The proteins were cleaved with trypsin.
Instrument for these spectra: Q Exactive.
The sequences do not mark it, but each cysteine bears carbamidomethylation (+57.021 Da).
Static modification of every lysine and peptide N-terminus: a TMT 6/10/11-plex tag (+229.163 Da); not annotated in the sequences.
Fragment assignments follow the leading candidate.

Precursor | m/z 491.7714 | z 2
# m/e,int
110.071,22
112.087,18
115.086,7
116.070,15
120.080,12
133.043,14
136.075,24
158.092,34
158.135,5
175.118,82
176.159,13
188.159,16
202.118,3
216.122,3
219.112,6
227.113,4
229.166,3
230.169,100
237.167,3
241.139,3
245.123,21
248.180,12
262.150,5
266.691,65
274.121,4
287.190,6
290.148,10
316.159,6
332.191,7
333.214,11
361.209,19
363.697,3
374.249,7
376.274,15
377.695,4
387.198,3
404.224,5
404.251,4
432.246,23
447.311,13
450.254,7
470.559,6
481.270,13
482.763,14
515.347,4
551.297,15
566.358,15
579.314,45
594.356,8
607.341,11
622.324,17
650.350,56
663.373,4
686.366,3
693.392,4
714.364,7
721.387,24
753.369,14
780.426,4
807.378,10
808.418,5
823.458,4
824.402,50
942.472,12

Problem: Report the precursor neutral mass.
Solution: The expression (m/z − 1.00728) × 2 evaluates to 981.528 Da.

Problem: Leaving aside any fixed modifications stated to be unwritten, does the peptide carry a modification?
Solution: Nope.

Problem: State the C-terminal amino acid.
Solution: Residue: arginine (R).

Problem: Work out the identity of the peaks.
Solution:
230.169 → intact tag
175.118 → y1
650.350 → b4
579.314 → b3
158.092 → y1-NH3
721.387 → b5
432.246 → b2
245.123 → y2-NH3
361.209 → b1
112.087 → immonium R-NH3
622.324 → y6
482.763 → precursor-H2O^2
120.080 → immonium F
333.214 → a1
290.148 → internal-AFA
219.112 → internal-AF
316.159 → y3-NH3
262.150 → y2
404.224 → y4
808.418 → b6
404.251 → a2
693.392 → a5
780.426 → a6
387.198 → y4-NH3

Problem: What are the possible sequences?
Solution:
#1 MAFAASR - near certain

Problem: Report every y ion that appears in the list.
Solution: y1, y2, y4 and y6.

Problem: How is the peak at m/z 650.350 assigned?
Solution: The annotation at m/z 650.350 is b4, which stands for the first 4 residues (MAFA), charge 1+.

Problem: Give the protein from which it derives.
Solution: Uncharacterized protein (NEMVEDRAFT_v1g240697, A7RU23), residues 214 to 220.